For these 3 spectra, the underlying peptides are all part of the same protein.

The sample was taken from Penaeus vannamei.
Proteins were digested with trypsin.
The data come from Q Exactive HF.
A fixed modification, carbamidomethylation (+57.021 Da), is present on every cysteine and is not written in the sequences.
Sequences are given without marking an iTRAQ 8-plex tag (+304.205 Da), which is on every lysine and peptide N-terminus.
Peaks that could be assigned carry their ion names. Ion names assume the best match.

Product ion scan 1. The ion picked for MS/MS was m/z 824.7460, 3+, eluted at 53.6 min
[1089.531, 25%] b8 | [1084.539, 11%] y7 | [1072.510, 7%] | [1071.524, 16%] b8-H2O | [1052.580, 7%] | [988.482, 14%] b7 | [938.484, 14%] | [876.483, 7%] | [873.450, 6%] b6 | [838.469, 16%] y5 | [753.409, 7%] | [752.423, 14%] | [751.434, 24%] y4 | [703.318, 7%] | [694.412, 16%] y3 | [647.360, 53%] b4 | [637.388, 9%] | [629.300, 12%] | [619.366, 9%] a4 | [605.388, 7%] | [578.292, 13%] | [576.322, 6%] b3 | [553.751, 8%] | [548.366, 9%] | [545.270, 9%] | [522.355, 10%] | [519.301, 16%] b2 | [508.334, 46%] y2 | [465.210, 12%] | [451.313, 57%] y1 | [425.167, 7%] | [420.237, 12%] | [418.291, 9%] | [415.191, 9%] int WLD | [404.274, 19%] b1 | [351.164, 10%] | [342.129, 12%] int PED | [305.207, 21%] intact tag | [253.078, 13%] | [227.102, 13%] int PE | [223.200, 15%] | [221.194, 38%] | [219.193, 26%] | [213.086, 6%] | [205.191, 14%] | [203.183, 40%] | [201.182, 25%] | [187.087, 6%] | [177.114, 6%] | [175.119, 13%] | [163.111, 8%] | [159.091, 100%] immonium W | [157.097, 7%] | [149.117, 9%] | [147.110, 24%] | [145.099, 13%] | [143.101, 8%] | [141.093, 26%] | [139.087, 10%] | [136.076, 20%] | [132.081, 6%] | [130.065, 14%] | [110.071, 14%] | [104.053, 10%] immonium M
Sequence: VDGAPEDTWLDMSGWGK, probability 99%

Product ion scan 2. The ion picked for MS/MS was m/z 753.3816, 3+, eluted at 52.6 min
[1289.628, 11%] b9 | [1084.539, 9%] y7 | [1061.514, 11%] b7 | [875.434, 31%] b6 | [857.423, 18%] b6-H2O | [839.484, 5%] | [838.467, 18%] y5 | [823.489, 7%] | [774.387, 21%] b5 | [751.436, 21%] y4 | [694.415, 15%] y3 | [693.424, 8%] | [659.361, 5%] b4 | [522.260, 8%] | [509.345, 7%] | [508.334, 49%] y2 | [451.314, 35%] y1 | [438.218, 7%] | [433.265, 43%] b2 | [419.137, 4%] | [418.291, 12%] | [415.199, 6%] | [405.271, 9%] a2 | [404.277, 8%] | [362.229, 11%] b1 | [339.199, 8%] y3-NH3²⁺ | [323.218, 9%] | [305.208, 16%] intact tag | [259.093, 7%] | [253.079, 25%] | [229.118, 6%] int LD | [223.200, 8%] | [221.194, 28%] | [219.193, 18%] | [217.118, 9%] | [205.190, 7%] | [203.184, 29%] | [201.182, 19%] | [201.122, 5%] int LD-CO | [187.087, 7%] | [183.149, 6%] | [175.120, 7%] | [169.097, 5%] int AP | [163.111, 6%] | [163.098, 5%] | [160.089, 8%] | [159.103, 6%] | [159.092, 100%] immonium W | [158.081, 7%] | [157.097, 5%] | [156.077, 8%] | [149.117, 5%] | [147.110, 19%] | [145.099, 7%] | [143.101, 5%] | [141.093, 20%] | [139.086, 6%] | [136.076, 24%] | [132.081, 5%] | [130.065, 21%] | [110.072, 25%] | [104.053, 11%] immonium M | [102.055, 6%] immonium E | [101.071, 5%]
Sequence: GAPEDTWLDMSGWGK, probability 99%

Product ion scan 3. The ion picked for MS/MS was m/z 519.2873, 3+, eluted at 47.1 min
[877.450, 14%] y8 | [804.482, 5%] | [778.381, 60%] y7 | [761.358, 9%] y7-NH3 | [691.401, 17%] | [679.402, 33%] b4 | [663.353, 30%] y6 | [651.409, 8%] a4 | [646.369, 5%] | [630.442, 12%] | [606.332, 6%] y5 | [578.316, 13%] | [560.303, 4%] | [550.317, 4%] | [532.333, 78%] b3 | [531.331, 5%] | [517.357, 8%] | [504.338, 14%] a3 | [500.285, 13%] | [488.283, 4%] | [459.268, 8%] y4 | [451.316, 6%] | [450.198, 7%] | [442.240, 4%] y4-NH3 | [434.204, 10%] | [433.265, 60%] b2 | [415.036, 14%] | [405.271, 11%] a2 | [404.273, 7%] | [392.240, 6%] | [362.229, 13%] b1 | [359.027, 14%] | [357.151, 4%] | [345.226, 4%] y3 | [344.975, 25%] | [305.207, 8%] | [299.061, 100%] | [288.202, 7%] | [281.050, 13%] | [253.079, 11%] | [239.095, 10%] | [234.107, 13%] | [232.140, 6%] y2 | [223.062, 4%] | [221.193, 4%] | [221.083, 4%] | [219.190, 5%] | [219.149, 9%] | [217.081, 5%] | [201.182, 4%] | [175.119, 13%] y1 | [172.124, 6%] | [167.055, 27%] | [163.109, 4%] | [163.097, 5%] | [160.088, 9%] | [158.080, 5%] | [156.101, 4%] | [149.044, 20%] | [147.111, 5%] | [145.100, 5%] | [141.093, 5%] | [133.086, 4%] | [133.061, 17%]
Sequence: GAVFVN[Deamidated]GFNLGR, probability 99%

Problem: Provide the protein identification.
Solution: Beta-galactosidase (C7M84_012111, A0A3R7PF85).

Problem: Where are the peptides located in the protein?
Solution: VDGAPEDTWLDMSGWGK (405-421), GAPEDTWLDMSGWGK (407-421), GAVFVNGFNLGR (422-433).

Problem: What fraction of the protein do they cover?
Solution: 29 of its 478 residues (6%).